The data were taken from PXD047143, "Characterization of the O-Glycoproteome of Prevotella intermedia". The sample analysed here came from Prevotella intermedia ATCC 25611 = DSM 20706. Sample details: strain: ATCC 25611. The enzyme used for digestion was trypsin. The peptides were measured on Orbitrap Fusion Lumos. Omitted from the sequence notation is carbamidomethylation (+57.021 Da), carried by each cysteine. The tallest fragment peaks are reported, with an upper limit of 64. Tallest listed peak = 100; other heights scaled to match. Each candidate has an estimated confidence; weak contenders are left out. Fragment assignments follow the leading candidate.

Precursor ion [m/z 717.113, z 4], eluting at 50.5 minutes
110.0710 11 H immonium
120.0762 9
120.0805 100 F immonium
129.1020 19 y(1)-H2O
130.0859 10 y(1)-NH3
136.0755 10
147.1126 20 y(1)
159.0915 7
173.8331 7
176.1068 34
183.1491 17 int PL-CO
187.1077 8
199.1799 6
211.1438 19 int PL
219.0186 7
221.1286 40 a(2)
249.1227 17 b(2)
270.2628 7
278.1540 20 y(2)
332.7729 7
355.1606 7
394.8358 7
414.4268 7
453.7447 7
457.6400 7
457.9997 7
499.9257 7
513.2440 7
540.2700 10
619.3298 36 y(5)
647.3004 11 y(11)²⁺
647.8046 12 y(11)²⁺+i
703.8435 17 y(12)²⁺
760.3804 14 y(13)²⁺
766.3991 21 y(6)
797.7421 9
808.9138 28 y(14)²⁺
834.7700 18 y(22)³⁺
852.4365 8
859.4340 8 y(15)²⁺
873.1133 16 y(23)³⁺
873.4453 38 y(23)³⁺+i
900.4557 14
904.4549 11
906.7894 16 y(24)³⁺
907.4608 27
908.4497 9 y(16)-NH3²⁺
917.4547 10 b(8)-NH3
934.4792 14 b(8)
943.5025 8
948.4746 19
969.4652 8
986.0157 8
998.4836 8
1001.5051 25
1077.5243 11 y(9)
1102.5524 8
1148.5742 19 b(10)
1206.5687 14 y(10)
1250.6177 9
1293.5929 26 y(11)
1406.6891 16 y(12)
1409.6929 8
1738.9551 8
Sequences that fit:
1) FTDIRPGFVDTPLLSESSHFPMLMK, probability 99%
PTMs: none; Elemental formula: C131H201N31O37S2; Theoretical neutral mass: 2864.4241 Da; Explained intensity: 64%; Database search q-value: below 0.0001; Residues whose order the peaks leave open: I4-F8, V9-D10, S17-H19, P21-L23